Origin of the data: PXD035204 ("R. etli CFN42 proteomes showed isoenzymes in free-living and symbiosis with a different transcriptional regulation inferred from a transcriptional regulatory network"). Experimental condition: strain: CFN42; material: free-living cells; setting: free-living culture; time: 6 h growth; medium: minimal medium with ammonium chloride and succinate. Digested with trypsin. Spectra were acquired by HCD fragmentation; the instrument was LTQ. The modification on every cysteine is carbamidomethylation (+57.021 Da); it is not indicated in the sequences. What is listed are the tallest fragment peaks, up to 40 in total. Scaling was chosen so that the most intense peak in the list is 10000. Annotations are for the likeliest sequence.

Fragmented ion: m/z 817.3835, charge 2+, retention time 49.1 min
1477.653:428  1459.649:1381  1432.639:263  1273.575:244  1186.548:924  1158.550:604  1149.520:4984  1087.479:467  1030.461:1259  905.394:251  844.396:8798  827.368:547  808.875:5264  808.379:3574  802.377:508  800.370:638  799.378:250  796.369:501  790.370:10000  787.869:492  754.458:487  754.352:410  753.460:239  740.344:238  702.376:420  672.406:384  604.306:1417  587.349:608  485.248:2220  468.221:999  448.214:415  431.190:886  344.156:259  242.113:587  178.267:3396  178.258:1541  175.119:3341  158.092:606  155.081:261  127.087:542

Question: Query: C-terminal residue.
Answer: Arginine (R)

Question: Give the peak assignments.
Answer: y1 (175.119), y4 (448.214), y6 (604.306), y8 (790.370), y9 (905.394), y11 (1149.520), y14++ (740.344), b2 (155.081), b3 (242.113), b5 (485.248), b8 (844.396), b10 (1030.461), b11 (1087.479), b12 (1186.548), b13 (1273.575), b15 (1459.649), y1-NH3 (158.092), y3-NH3 (344.156), y4-NH3 (431.190), b5-NH3 (468.221), b8-NH3 (827.368), a2 (127.087), a12 (1158.550), precursor-H2O++ (808.379), precursor-NH3++ (808.875)

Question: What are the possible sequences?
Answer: GPSSRPFDGEGVSGER [0.99]

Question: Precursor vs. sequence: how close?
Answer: The calculated m/z comes out at 817.3819, for an error of +2.0 ppm.

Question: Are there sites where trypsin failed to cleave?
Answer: None were missed.